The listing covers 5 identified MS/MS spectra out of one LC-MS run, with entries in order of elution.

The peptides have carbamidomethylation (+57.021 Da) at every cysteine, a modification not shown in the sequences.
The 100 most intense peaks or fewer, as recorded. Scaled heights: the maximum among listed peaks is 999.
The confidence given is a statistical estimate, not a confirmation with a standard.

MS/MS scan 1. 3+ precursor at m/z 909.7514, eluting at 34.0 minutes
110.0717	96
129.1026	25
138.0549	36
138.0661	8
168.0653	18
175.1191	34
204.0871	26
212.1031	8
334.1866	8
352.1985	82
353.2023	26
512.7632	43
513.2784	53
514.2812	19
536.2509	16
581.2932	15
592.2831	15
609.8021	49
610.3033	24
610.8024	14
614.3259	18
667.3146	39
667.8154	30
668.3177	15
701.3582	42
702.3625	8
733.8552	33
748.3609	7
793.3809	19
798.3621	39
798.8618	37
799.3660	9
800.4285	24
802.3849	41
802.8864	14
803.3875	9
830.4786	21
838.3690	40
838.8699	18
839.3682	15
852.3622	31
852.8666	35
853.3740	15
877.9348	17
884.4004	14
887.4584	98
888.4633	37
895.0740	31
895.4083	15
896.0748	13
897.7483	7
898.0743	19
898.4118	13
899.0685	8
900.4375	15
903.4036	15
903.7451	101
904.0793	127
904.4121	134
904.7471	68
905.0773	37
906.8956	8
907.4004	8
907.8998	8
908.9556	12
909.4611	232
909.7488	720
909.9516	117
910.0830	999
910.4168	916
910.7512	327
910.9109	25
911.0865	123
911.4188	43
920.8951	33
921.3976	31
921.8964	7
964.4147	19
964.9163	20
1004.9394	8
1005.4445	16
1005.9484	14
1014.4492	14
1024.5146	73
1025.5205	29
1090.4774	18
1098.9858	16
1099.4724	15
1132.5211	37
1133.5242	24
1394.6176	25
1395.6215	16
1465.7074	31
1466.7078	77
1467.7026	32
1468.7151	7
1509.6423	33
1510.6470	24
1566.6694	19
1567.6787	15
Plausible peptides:
#1 RATSPSSSVSGDFDDGHHSVSTPGPSR, probability 99%
Chemical formula: C111H171N37O44
Share of listed intensity explained: 76%
Residues the ladder does not order: R1-P5, S6-D12, F13-D14, T22-S26
Fragment ions:
p^3+ isotope 910.08
p^3+ 2nd isotope 910.42
p^3+ 909.75
p^3+ 3rd isotope 910.75
p-18^3+ 2nd isotope 904.41
p-18^3+ isotope 904.08
p-18^3+ 903.75
y9 887.46
H immonium 110.07
y10 1024.51
p-18^3+ 3rd isotope 904.75
b5 513.28
y12^2+ 609.80
y10^2+ 512.76
y7 701.36
y15^2+ 798.36
y13^2+ 667.31
y15^2+ isotope 798.86
y9 isotope 888.46
b12 1132.52
b17^2+ isotope 852.87
y1 175.12
b18^2+ 920.90
b15 1509.64
b17^2+ 852.36
b18^2+ isotope 921.40
y13^2+ isotope 667.82
y10 isotope 1025.52
b14 1394.62
y8 800.43
b12 isotope 1133.52
b15 isotope 1510.65
y12^2+ isotope 610.30
b19^2+ isotope 964.92
b16 1566.67
b19^2+ 964.41
b5 isotope 514.28
y6 614.33
b22-18^2+ 1098.99
b14 isotope 1395.62
b20-17^2+ 1005.44
b22-17^2+ 1099.47
b17^2+ 2nd isotope 853.37
y13^2+ 2nd isotope 668.32
y11^2+ 581.29
b16 isotope 1567.68
b20-17^2+ isotope 1005.95
y12^2+ 2nd isotope 610.80
y15^2+ 2nd isotope 799.37
y7 isotope 702.36
b20-18^2+ 1004.94
b18^2+ 2nd isotope 921.90

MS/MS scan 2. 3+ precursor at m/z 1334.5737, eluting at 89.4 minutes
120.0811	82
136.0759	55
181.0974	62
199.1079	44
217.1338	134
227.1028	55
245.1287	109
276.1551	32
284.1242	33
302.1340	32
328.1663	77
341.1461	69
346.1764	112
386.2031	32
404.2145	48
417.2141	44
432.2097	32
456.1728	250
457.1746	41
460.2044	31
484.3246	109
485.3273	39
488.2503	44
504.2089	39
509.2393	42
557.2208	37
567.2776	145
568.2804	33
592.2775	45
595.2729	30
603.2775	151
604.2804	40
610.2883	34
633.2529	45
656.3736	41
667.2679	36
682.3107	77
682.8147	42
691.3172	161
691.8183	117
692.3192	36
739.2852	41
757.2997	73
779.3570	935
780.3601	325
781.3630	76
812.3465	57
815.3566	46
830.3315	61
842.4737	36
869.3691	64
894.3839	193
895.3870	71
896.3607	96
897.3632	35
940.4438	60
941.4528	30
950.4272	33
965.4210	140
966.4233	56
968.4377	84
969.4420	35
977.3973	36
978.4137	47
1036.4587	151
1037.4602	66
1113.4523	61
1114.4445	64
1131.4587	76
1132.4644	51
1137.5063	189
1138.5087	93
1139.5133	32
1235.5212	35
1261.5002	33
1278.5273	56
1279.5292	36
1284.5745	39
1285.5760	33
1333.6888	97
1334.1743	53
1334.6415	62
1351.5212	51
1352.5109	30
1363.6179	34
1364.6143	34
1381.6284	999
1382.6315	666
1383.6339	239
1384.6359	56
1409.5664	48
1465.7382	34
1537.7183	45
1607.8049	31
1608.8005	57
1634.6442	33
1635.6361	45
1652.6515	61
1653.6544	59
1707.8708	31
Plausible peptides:
#1 EATPENDPNYFMNEPTFYTSDGVPFTAADPDYQEK picked at isotope +1, probability 90%
Chemical formula: C178H246N40O64S
Share of listed intensity explained: 82%
Residues the ladder does not order: E1-T3, P4-D7, P8-Y10, N13-E14, P15-D21, G22-V23, E34-K35
Fragment ions:
y12 1381.63
y6 779.36
y12 isotope 1382.63
y6 isotope 780.36
internal PEND 456.17
y12 2nd isotope 1383.63
y7 894.38
y10 1137.51
y12^2+ 691.32
internal PFTAAD 603.28
y9 1036.46
y4 567.28
y8 965.42
internal PF-28 217.13
y12^2+ isotope 691.82
internal PTF 346.18
internal PF 245.13
y10 isotope 1138.51
F immonium 120.08
y5 682.31
internal PTF-18 328.17
b10 1131.46
y6 2nd isotope 781.36
b7 757.30
y7 isotope 895.39
internal PEN 341.15
y9 isotope 1037.46
internal TP-18 181.10
b10-18 1113.45
b14 1652.65
b14 isotope 1653.65
y8 isotope 966.42
y12 3rd isotope 1384.64
b11 1278.53
Y immonium 136.08
internal PE 227.10
b10 isotope 1132.46
y3 404.21
b12 1409.57
y14 1537.72
internal PDYQE 633.25
b14-17 1635.64
internal PFTAA 488.25
internal TP 199.11
internal PFTA 417.21
internal PTFY 509.24
b7-18 739.29
internal PEND isotope 457.17
internal PFTAAD isotope 604.28
internal PDYQ 504.21
y11 1284.57
b11 isotope 1279.53
y12^2+ 2nd isotope 692.32
internal PENDPN 667.27
y12-18 1363.62
y12-18 isotope 1364.61
internal PTFYT 610.29
b11-17 1261.50
y4 isotope 568.28
b3-18 284.12
y11 isotope 1285.58
b14-18 1634.64
b3 302.13
y10 2nd isotope 1139.51
y2 276.16
y3-18 386.20

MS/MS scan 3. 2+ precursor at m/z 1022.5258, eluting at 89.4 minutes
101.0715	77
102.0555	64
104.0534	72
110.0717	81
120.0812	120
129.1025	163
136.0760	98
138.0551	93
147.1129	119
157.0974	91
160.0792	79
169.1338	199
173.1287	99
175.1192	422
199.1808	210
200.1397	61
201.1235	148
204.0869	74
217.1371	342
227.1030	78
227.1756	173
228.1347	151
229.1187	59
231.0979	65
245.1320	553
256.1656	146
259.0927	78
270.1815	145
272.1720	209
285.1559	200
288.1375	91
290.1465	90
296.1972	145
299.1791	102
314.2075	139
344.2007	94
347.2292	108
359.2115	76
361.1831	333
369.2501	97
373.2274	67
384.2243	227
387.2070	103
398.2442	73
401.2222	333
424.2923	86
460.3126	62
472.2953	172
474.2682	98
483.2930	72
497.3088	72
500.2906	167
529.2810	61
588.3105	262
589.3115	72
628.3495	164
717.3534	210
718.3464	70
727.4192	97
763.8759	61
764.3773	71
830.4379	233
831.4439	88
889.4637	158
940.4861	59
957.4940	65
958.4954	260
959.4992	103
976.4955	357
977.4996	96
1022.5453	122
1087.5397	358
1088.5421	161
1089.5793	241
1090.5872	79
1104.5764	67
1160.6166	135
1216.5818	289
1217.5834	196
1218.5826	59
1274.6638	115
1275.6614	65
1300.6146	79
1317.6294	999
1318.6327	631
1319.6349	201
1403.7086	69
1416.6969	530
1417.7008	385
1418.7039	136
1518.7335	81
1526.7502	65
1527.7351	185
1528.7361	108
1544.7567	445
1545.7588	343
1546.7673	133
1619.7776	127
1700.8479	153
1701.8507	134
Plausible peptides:
#1 LMVGVQVTEEQLENIADR, probability 99%
Chemical formula: C86H146N24O31S
Share of listed intensity explained: 72%
Residues the ladder does not order: L1-M2
Fragment ions:
y11 1317.63
y11 isotope 1318.63
b2 245.13
y12 1416.70
y13 1544.76
y1 175.12
y12 isotope 1417.70
y9 1087.54
y13 isotope 1545.76
a2 217.14
b4 401.22
y3 361.18
y10 1216.58
y5 588.31
y8 958.50
y7 830.44
internal VGVQ 384.22
y6 717.35
y11 2nd isotope 1319.63
internal GVQ 285.16
y10 isotope 1217.58
y13-17 1527.74
a5 472.30
b5 500.29
b6 628.35
internal VG-28 129.10
y9 isotope 1088.54
y15 1700.85
internal VQ 228.13
internal VT 201.12
internal VGV 256.17
y12 2nd isotope 1418.70
y15 isotope 1701.85
y13 2nd isotope 1546.77
y13-17 isotope 1528.74
internal MVGV 387.21
y8 isotope 959.50
internal VT-28 173.13
y4 474.27
b7 727.42
b3 344.20
internal MVG 288.14
internal VG 157.10
y2 290.15
y7 isotope 831.44
y11-17 1300.61
internal EE 259.09
Q immonium 101.07
y5 isotope 589.31
M immonium 104.05
y13-18^2+ isotope 764.38
a4 373.23
y13-18 1526.75
internal TE 231.10
E immonium 102.06
internal VQ-28 200.14
y13-18^2+ 763.88
b9-17 940.49
y10 2nd isotope 1218.58

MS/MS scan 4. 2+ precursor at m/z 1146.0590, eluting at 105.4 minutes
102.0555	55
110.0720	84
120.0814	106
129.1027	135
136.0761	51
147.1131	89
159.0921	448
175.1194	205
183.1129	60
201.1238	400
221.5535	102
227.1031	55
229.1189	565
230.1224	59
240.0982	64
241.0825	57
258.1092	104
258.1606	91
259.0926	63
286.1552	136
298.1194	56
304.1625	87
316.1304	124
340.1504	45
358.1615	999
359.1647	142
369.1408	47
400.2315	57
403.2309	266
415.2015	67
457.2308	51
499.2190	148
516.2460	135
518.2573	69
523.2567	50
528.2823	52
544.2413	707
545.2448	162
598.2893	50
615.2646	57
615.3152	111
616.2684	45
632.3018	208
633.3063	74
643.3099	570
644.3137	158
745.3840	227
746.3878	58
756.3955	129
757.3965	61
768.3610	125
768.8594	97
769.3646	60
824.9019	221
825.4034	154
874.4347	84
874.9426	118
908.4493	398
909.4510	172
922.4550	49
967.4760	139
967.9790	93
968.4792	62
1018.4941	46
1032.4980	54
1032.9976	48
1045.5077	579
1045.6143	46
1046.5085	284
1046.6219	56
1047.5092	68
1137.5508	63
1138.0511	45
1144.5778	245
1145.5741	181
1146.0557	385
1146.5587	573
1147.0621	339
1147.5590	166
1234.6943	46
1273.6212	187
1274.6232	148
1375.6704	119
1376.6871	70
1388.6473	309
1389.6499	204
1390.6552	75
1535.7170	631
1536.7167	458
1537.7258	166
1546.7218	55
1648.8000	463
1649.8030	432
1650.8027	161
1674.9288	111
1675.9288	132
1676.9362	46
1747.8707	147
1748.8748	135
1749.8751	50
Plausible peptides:
#1 DLEWVIFDEVHYINDVER, probability 90%
Chemical formula: C105H151N25O33
Share of listed intensity explained: 85%
Residues the ladder does not order: D1-L2, E9-V10
Fragment ions:
b3 358.16
b4 544.24
y12 1535.72
y8 1045.51
p^2+ isotope 1146.56
b5 643.31
b2 229.12
y13 1648.80
y12 isotope 1536.72
W immonium 159.09
y13 isotope 1649.80
a2 201.12
y7 908.45
p^2+ 1146.06
p^2+ 2nd isotope 1147.06
y11 1388.65
y8 isotope 1046.51
y3 403.23
y6 745.38
y13^2+ 824.90
y5 632.30
y1 175.12
y11 isotope 1389.65
y10 1273.62
y7 isotope 909.45
p^2+ 3rd isotope 1147.56
y12 2nd isotope 1537.73
b4 isotope 545.24
y13 2nd isotope 1650.80
b5 isotope 644.31
y13^2+ isotope 825.40
y10 isotope 1274.62
y14 1747.87
b3 isotope 359.16
y15^2+ 967.48
y2-18 286.16
a4 516.25
y14 isotope 1748.87
b6 756.40
y12^2+ 768.36
internal EW 316.13
y14^2+ isotope 874.94
a5 615.32
F immonium 120.08
y12^2+ isotope 768.86
y15^2+ isotope 967.98
y2 304.16
y14^2+ 874.43
H immonium 110.07
y11 2nd isotope 1390.66
y5 isotope 633.31
y4 518.26
y8 2nd isotope 1047.51
internal EWV 415.20
y15^2+ 2nd isotope 968.48
b6 isotope 757.40
y12^2+ 2nd isotope 769.36
b2 isotope 230.12
y6 isotope 746.39
internal EW-18 298.12
E immonium 102.06
b12 1546.72
internal LEWV 528.28
Y immonium 136.08
y14 2nd isotope 1749.88
b8 1018.49
b3-18 340.15

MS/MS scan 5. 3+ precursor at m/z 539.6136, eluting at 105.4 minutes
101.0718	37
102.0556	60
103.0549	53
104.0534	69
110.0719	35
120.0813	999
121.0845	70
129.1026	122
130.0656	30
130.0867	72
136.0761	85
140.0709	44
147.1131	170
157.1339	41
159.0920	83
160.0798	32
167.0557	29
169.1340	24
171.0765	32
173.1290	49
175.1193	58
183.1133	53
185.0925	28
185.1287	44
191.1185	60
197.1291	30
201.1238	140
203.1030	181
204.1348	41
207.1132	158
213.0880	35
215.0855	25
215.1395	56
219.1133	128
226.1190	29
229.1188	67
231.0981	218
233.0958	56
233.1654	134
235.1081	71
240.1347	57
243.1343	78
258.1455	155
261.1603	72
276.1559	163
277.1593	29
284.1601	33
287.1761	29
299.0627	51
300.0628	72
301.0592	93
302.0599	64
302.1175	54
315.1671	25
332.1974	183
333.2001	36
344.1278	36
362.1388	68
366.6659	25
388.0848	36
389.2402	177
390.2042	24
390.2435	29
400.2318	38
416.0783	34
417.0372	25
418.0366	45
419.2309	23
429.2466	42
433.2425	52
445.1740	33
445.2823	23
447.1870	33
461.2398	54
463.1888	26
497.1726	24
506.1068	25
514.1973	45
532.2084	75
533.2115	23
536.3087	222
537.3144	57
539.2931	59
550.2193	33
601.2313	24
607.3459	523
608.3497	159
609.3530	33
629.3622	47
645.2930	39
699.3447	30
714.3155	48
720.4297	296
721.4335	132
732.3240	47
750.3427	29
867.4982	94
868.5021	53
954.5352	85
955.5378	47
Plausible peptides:
#1 TEMTSLSFLAFLEK, probability 99%
Chemical formula: C74H117N15O23S
Share of listed intensity explained: 77%
Residues the ladder does not order: T1-E2
Fragment ions:
F immonium 120.08
y5 607.35
y6 720.43
y4 536.31
b2 231.10
internal FLA 332.20
a2 203.10
y3 389.24
y1 147.11
y2 276.16
y5 isotope 608.35
internal SF-28 207.11
y2-18 258.15
internal SL 201.12
internal FL-28 233.17
y6 isotope 721.43
internal AF 219.11
y1-18 129.10
y7 867.50
y8 954.54
internal LE 243.13
b5-18 532.21
internal FL 261.16
y1-17 130.09
internal SF 235.11
F immonium isotope 121.08
M immonium 104.05
b3 362.14
internal AF-28 191.12
E immonium 102.06
y4 isotope 537.31
internal MT 233.10
internal LE-28 215.14
internal AFLE 461.24
y7 isotope 868.50
internal SL-18 183.11
internal SL-28 173.13
b7-18 732.32
y8 isotope 955.54
internal LA 185.13
internal LA-28 157.13
b6-18 645.29
b3-18 344.13
internal FLA isotope 333.20
b2-18 213.09
y5 2nd isotope 609.35
b4-18 445.17
b5 550.22
y3 isotope 390.24
b7 750.34
y2 isotope 277.16
b4 463.19
internal MT-18 215.09
internal FLE 390.20
internal SFLA 419.23
internal LAFL 445.28
b5-18 isotope 533.21

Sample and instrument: The sample was taken from Homo sapiens. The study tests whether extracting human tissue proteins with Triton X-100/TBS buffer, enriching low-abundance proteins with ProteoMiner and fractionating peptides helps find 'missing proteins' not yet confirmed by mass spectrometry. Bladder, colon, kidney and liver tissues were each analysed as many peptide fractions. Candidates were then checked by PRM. Recorded for this sample: material: bladder tissue; method: LC-MS/MS, Q Exactive HF. Cleaved with trypsin. Fragmentation = HCD.